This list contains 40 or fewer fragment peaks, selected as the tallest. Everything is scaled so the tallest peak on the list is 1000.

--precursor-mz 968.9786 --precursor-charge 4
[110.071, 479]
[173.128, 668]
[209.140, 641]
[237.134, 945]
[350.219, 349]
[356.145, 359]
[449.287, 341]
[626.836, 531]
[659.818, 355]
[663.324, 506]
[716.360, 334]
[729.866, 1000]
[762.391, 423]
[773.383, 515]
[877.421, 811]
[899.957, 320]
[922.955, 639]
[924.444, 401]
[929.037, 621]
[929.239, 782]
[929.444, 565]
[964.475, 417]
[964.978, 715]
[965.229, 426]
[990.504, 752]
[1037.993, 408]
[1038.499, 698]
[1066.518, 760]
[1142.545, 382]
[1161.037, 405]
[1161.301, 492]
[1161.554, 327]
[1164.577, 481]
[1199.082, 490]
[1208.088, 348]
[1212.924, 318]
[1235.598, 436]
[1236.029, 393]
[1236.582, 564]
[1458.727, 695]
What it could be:
1) HVIVHEDDHVHLGDQLTEGPVSPEEILDVC(+71.04)GKER (0.35)
Peak identities: 729.866 y12++, 237.134 b2, 877.421 y7, 1066.518 b19++, 990.504 y8, 964.978 y17++ iso1, 1038.499 b18++ iso1, 1458.727 y12, 209.140 a2, 922.955 b16++, 773.383 y13++, 663.324 y5, 1199.082 b22-H2O++, 1164.577 b21++, 110.071 H immonium, 762.391 y6, 964.475 y17++, 1037.993 b18++, 356.145 internal PEE, 659.818 b11++, 350.219 b3, 1208.088 b22++, 449.287 b4, 716.360 b12++, 899.957 y16++, 1212.924 y32+++

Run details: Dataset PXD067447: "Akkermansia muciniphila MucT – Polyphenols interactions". Sample species: Akkermansia muciniphila ATCC BAA-835. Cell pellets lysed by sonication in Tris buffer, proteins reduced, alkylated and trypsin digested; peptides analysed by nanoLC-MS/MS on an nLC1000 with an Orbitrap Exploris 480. Conditions of this sample: strain: MucT (ATCC BAA-835); material: cells; medium: basal medium; treatment: vehicle control; time: 12 h. Protease for the digest: trypsin. Fragmentation by HCD; spectra measured on Orbitrap Exploris 480.